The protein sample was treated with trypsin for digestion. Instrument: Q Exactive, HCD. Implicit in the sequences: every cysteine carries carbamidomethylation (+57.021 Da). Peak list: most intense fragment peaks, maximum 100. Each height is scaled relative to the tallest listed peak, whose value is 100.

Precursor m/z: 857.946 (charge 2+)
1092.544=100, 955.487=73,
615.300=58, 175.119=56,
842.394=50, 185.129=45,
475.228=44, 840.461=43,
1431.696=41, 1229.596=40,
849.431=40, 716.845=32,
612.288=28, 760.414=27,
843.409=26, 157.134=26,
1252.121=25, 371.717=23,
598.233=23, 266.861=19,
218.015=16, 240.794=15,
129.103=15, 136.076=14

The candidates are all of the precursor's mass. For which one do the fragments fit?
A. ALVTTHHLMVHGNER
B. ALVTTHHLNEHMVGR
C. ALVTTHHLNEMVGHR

Choice A (ALVTTHHLMVHGNER). b and y ion matches: 11 for A, 9 for B and 9 for C.

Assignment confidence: 99%
Annotation:
m/z 157.13: a2
m/z 175.12: y1
m/z 185.13: b2
m/z 475.23: y4
m/z 612.29: y5
m/z 615.30: y10^2
m/z 760.41: b7
m/z 842.39: y7
m/z 849.43: precursor-NH3^2
m/z 955.49: y8
m/z 1092.54: y9
m/z 1229.60: y10
m/z 1431.70: y12